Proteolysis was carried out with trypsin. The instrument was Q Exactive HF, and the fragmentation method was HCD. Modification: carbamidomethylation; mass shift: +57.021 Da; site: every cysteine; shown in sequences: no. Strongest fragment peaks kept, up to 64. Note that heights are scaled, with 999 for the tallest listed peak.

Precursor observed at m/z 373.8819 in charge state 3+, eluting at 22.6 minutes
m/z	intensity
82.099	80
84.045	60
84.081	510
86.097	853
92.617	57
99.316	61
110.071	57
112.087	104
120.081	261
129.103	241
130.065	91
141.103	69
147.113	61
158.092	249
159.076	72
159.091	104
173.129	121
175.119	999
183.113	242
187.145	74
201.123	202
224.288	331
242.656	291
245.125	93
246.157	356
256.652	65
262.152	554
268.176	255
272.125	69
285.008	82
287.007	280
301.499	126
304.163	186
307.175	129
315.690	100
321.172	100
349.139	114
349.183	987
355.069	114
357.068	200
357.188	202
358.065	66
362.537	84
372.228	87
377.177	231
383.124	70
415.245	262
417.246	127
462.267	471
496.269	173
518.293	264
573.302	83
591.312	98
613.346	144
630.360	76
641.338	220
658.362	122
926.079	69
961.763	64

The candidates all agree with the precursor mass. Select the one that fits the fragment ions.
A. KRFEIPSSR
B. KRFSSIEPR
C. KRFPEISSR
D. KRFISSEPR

Option C. The b and y ions that match come to 4 for A, 2 for B, 7 for C and 2 for D.

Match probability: 0.99
Assignments:
175.12,y1
349.18,y3
86.10,immonium L/I
262.15,y2
84.08,immonium K-NH3
462.27,y4
415.25,b3-NH3
120.08,immonium F
268.18,b2-NH3
158.09,y1-NH3
183.11,int IS-H2O
641.34,b5-NH3
201.12,int IS
496.27,y8^2
658.36,b5
173.13,int IS-CO
112.09,immonium R-NH3
321.17,b5-NH3^2
591.31,y5
245.13,y2-NH3
573.30,y5-H2O
256.65,b4-NH3^2
84.05,immonium E-H2O